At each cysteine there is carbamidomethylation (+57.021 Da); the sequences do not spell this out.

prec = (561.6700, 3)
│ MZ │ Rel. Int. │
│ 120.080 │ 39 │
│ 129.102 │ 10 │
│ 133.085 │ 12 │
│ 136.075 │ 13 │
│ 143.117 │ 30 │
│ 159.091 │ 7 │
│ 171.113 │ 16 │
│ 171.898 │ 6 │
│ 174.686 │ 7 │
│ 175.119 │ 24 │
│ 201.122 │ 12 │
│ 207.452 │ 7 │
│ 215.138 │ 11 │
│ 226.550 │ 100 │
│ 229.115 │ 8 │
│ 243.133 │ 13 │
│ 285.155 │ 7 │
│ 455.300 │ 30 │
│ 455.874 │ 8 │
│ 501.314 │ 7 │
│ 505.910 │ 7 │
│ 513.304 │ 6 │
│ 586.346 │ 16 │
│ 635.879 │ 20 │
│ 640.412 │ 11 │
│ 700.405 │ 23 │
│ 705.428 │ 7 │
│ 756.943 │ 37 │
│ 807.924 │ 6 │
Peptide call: AVLEVFDLRPAAIIR
Confidence: 50%
Other contenders: AVLEVFDLRPAAILR (50%)
Fragment ions under the best match: 175.119 -> y1, 640.412 -> y6, 455.300 -> y8(2+), 586.346 -> y10(2+), 635.879 -> y11(2+), 700.405 -> y12(2+), 756.943 -> y13(2+), 171.113 -> b2, 143.117 -> a2, 201.122 -> int(EV-28), 215.138 -> int(LE-28), 229.115 -> int(EV), 243.133 -> int(LE), 120.080 -> immonium F

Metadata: Experimental condition: material: tomb wall material. The protease used was trypsin. Mass spectrometer: Orbitrap Exploris 480.